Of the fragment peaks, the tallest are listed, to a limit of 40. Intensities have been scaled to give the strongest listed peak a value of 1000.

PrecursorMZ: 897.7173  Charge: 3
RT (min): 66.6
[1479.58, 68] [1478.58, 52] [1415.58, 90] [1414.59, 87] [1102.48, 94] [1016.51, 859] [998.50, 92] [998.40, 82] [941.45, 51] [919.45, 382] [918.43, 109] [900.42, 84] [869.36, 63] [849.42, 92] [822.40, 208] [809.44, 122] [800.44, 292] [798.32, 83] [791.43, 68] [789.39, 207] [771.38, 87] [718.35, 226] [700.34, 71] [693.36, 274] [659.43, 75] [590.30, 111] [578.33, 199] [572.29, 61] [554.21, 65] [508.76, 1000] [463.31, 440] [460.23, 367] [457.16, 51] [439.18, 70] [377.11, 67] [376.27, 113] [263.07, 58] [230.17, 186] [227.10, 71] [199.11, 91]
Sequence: [TMT6plex]-GSSEQAES[Phospho]DNM[Oxidation]DVPPEDDSK[TMT6plex]
Confidence: 0.80
Lower-ranked matches: [TMT6plex]-GSS[Phospho]EQAESDNM[Oxidation]DVPPEDDSK[TMT6plex] (confidence 0.10); [TMT6plex]-GS[Phospho]SEQAESDNM[Oxidation]DVPPEDDSK[TMT6plex] (confidence 0.05)
The peaks do not settle the modification site.
Precursor neutral mass: 2690.130 Da
Matched peaks for the leading candidate: 199.11 = int(PE-28) | 227.10 = int(PE) | 230.17 = whole tag | 263.07 = int(M[Oxidation]D) | 376.27 = y1 | 377.11 = int(DNM[Oxidation]) | 439.18 = int(PPED) | 457.16 = int(PEDD) | 460.23 = y6^2 | 463.31 = y2 | 508.76 = y7^2 | 554.21 = int(PPEDD) | 572.29 = b4-18 | 578.33 = y3 | 590.30 = b4 | 693.36 = y4 | 700.34 = b5-18 | 718.35 = b5 | 771.38 = b6-18 | 789.39 = b6 | 822.40 = y5 | 900.42 = b7-18 | 918.43 = b7 | 919.45 = y6 | 998.50 = y7-18 | 1016.51 = y7 | 1102.48 = b9-98 | 1478.58 = b12-98 | 1479.58 = b12-98 M+1

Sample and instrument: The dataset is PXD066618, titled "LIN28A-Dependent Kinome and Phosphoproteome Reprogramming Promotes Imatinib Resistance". Taxon: Homo sapiens. The study compares the proteome and phosphoproteome of the K562 chronic myeloid leukemia cell line with an imatinib-resistant derivative (ImR), cultured with or without imatinib, to find mediators of tyrosine kinase inhibitor resistance. Further TMT plexes compare ImR cells with LIN28A shRNA knockdown against scrambled control, and K562 cells overexpressing LIN28A against empty vector. Each run is a high-pH fraction of one multiplexed TMT-11plex pool, so conditions are mixed within each run. Sample conditions: material: cells; medium: IMDM with GlutaMAX and 10% fetal bovine serum; extract: pSer/pThr phosphopeptides (Ti4+-IMAC). Cleavage enzyme: trypsin. The peptide ions were fragmented by HCD; the mass spectrometer was Q Exactive Plus.